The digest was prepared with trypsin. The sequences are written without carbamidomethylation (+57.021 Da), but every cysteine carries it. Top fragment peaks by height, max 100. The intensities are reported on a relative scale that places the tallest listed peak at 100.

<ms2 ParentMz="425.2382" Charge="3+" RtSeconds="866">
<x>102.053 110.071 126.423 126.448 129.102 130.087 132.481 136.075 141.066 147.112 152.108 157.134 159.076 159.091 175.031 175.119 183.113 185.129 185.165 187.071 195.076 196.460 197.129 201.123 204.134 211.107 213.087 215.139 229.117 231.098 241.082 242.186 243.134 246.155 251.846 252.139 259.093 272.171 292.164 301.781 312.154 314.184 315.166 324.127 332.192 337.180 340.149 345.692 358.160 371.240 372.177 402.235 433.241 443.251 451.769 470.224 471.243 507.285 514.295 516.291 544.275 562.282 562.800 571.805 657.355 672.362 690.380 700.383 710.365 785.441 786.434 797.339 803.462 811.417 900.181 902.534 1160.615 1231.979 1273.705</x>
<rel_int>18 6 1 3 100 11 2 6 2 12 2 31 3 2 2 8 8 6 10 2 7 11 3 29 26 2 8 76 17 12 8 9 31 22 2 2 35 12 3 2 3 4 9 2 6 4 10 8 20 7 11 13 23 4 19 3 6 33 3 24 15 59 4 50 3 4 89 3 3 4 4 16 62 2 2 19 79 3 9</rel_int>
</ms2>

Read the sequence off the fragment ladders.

The neutral mass is 1272.693 Da for the 3+ precursor at m/z 425.2382.

y ions read from the C-terminal end; the starting point is water plus a proton (19.018):
y1 147.112: +128.094 = K
y2 204.134: +57.022 = G
y3 332.192: +128.058 = Q
y4 433.241: +101.049 = T
y5 562.282: +129.041 = E
y6 690.380: +128.098 = K
y7 803.462: +113.082 = L/I
y8 902.534: +99.072 = V
y10 1160.615: +258.081 = a gap consistent with E + E
From the last y ion to the whole peptide (MH+): 113.09 = L/I

b series, read from the N-terminus, starting from a proton (1.007):
b2 243.134: +242.127 = a gap (could be E + L/I, or K + N, in either order)
b3 372.177: +129.043 = E
b4 471.243: +99.066 = V

Between the cleavages of b 243.134 and y 1160.615, by the precursor mass: 129.04 = E

LEEVIKETQGK matches; calculated mass 1272.693 Da. Telling L from I takes more than these masses.

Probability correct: 0.99
Annotated peaks:
y1-H2O+	129.102
y1-NH3+	130.087
y1+	147.112
internal-EV-CO	201.123
y2+	204.134
internal-EV-H2O	211.107
internal-ET-H2O	213.087
a2+	215.139
internal-EV	229.117
internal-ET	231.098
internal-EE-H2O	241.082
internal-IK	242.186
b2+	243.134
internal-EE	259.093
y3-H2O+	314.184
y3-NH3+	315.166
y3+	332.192
y6-NH3++	337.180
internal-EEV-H2O	340.149
y6++	345.692
internal-EEV	358.160
b3+	372.177
y7++	402.235
y4+	433.241
y8-NH3++	443.251
y8++	451.769
b4+	471.243
y9-H2O++	507.285
y9++	516.291
y5-H2O+	544.275
y5+	562.282
y10-H2O++	571.805
y6-H2O+	672.362
y6+	690.380
y7-NH3+	786.434
y7+	803.462
y8+	902.534
y10+	1160.615
parent+	1273.705